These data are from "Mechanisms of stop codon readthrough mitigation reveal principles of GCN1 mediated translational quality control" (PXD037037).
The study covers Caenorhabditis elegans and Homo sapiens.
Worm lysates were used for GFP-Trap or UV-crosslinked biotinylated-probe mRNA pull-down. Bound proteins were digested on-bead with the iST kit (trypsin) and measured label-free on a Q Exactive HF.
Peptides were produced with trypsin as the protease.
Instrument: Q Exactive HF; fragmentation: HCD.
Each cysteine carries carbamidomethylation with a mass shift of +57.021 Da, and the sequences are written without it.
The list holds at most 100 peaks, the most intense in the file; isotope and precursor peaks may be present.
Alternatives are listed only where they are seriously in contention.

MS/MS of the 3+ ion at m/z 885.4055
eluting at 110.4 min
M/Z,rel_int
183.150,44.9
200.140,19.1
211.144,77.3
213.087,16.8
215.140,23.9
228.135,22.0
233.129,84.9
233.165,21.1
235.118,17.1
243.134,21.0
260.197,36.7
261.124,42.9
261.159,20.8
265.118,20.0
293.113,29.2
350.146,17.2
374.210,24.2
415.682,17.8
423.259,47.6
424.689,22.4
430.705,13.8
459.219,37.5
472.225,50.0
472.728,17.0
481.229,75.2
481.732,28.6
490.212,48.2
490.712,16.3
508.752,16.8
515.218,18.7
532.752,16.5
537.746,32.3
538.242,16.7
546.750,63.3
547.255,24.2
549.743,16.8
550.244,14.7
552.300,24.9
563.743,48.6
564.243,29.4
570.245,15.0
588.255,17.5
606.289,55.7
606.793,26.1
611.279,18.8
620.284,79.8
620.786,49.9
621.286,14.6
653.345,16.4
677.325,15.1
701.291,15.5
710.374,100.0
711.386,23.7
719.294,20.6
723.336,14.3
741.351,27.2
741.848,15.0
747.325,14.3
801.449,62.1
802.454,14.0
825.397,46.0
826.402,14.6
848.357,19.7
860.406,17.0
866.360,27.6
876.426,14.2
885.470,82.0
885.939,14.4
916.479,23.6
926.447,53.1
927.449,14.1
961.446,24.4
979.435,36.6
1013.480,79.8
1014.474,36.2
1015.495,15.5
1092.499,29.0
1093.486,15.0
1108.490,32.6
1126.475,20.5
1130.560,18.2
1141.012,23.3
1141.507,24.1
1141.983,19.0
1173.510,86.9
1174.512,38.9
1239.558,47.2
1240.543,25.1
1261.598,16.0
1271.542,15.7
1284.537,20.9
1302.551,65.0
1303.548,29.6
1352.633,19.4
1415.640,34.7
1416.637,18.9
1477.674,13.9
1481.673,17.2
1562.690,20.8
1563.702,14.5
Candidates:
- IPYPHDHTMFLECSTDGTEYIK (prob. 0.99)
PTMs: only the fixed ones
Elemental formula: C118H172N28O38S2
Calculated monoisotopic mass: 2653.1829 Da
Mass error: +4.4 ppm
Share of listed intensity explained: 67%
Bond coverage: 17 of 21
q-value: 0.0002
Protein match: Chitin-binding type-2 domain-containing protein (ule-1, O01780)
Residues: 94-115
Species: Caenorhabditis elegans
Observed mass: 2653.195 Da
Residues whose order the peaks leave open: I1-P2, P4-D6, I21-K22
Interpreted peaks: 183.150 a2, 211.144 b2, 215.140 int. LE-CO, 233.129 int. PY-CO, 233.165 int. FL-CO, 235.118 int. PH, 243.134 int. LE, 260.197 y2, 261.124 int. PY, 261.159 int. FL, 265.118 int. EY-CO, 293.113 int. EY, 350.146 int. PHD, 374.210 b3, 423.259 y3, 430.705 b7++, 472.225 b8-H2O++, 472.728 b8-H2O++ isotope, 481.229 b8++, 481.732 b8++ isotope, 537.746 b9-H2O++, 546.750 b9++, 547.255 b9++ isotope, 552.300 y4, 588.255 int. PHDHT, 611.279 b10-H2O++, 620.284 b10++, 620.786 b10++ isotope, 621.286 b10++ 2nd isotope, 653.345 y5, 710.374 y6, 719.294 int. PHDHTM, 723.336 b6, 741.351 b12++, 741.848 b12++ isotope, 747.325 int. PYPHDH, 825.397 y7, 826.402 y7 isotope, 860.406 b7, 926.447 y8, 927.449 y8 isotope, 961.446 b8, 1013.480 y9, 1014.474 y9 isotope, 1092.499 b9, 1141.012 y19++, 1141.507 y19++ isotope, 1173.510 y10, 1174.512 y10 isotope, 1239.558 b10, 1284.537 y11-H2O, 1302.551 y11, 1303.548 y11 isotope, 1352.633 b11, 1415.640 y12, 1416.637 y12 isotope, 1481.673 b12, 1562.690 y13, 1563.702 y13 isotope